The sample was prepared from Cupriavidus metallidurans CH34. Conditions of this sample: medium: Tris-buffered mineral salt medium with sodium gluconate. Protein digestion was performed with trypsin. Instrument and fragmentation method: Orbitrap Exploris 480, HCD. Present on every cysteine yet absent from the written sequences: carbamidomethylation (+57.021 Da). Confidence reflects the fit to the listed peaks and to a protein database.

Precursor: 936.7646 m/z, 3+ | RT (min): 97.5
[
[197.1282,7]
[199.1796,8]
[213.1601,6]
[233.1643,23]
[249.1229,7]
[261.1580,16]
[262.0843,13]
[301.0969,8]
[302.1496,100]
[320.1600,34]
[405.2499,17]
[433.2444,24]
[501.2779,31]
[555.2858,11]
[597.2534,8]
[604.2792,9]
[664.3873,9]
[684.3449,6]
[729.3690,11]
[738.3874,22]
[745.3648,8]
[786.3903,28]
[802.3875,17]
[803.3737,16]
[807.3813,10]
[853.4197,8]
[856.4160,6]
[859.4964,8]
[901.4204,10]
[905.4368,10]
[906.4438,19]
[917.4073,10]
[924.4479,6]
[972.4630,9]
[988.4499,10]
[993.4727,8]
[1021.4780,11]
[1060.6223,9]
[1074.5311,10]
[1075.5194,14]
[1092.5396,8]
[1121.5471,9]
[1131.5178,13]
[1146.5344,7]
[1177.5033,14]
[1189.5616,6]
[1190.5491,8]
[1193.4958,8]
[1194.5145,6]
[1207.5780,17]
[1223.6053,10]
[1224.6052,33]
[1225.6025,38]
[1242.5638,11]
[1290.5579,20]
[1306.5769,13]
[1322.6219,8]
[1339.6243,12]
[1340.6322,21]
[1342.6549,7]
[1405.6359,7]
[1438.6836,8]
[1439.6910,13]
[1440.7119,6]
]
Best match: NM[Oxidation]ITGAAQM[Oxidation]DGAILVCSAADGPMPQTR
Estimated confidence: 90%
PTMs: oxidation on M2 and oxidation on M9
Chemical formula: C113H190N34O41S4
Precursor mass error: +0.3 ppm
Share of listed intensity explained: 19%
Protein match: Elongation factor Tu (tuf1, Q1LI13)
Protein positions: 91-117
Precursor neutral mass: 2807.272 Da
Fragment annotation:
mz,ion
501.2779,y4
786.3903,y7
1290.5579,y12
803.3737,b8
262.0843,b2
1306.5769,b13
729.3690,y6
901.4204,y8
972.4630,y9
604.2792,b6
1193.4958,b12